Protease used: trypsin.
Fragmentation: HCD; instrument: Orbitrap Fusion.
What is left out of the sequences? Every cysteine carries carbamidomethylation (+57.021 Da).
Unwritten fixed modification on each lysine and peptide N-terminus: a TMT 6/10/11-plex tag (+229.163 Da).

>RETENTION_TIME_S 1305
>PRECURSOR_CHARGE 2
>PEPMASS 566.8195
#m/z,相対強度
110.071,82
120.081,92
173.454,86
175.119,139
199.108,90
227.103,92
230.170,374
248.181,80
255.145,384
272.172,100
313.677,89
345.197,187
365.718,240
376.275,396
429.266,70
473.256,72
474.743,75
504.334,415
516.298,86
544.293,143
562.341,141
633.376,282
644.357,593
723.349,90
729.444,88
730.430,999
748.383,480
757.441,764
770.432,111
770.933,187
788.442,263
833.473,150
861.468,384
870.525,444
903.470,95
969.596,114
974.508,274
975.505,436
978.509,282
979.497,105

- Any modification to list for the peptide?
  Negative.

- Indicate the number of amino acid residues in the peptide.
  8 residues.

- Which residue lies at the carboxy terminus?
  That is arginine (R).

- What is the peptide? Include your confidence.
  DQAFGLPR
ID confidence: 99%

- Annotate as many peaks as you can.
  120.081 -> imm(F), 175.119 -> y1, 230.170 -> tag ion, 255.145 -> y2-NH3, 272.172 -> y2, 345.197 -> b1, 473.256 -> b2, 516.298 -> a3, 544.293 -> b3, 748.383 -> b5, 788.442 -> y7, 833.473 -> a6, 861.468 -> b6

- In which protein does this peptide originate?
  Heat shock protein beta-1 (HSPB1, P04792), residues 30 to 37.

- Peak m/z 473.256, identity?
  m/z 473.256 is labelled b2, which refers to the first 2 residues (DQ), charge 1+.

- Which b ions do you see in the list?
  b1, b2, b3, b5 and b6.